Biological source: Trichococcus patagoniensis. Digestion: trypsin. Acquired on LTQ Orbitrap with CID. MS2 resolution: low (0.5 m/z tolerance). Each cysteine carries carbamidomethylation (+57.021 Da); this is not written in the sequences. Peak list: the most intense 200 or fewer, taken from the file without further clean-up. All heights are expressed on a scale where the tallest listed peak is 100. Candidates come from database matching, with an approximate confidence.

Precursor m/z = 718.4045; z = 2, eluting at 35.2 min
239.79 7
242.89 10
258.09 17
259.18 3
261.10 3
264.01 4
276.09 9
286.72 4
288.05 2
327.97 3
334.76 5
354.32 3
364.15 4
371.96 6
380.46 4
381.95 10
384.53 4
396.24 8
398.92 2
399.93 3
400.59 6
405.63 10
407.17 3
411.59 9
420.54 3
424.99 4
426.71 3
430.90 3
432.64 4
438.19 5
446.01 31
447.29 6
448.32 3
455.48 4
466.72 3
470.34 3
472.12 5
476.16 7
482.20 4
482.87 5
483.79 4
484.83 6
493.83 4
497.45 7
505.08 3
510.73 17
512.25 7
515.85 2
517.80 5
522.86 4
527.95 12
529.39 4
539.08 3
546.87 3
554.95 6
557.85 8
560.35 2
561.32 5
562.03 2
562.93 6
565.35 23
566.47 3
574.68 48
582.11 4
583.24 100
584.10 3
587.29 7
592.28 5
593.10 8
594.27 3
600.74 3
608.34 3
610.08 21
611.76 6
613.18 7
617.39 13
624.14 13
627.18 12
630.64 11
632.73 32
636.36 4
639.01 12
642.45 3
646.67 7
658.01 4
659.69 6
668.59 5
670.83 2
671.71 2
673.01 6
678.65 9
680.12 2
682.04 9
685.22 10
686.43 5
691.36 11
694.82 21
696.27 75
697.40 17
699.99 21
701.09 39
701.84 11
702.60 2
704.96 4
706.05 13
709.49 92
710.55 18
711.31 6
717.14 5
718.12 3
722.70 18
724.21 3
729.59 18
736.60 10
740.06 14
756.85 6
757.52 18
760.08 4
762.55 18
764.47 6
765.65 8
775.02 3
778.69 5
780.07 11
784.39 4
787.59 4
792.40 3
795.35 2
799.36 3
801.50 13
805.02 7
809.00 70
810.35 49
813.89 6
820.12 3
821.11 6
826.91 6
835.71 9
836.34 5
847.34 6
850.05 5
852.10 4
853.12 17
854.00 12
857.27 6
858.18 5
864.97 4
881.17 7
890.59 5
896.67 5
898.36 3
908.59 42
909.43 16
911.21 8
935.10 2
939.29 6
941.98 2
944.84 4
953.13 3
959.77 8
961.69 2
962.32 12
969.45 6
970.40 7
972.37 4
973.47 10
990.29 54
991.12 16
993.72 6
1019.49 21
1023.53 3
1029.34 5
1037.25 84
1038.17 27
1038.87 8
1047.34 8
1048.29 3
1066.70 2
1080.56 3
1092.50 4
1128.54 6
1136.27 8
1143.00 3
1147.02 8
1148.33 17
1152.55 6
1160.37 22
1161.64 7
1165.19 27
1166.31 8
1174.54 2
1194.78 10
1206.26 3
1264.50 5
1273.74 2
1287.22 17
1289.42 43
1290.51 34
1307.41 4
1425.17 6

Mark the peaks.
276.09 → y2
446.01 → y4
696.27 → y6
809.00 → y7
908.59 → y8
1037.25 → y9
1165.19 → y10
1264.50 → y11
632.73 → y11^2+
398.92 → b4
527.95 → b5
627.18 → b6
740.06 → b7
853.12 → b8
990.29 → b9
1047.34 → b10
1160.37 → b11
1289.42 → b12
1148.33 → y10-NH3
381.95 → b4-NH3
610.08 → b6-NH3
972.37 → b9-H2O
1029.34 → b10-H2O
242.89 → a3
583.24 → y5 or y10^2+
709.49 → parent-H2O^2+
697.40 → y6 isotope
854.00 → b8 isotope
909.43 → y8 isotope
991.12 → b9 isotope
1038.17 → y9 isotope
1048.29 → b10 isotope
1166.31 → y10 isotope
1290.51 → b12 isotope

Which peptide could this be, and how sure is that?
- GNVQEVLLHGLEK - 99%

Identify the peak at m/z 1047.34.
m/z 1047.34 is identified as b10, representing the first 10 residues (GNVQEVLLHG), charge 1+.

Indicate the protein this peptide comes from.
Glutamine--fructose-6-phosphate aminotransferase [isomerizing] (glmS, A0A2T5INW7), residues 11 to 23.

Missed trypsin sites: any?
No site was missed.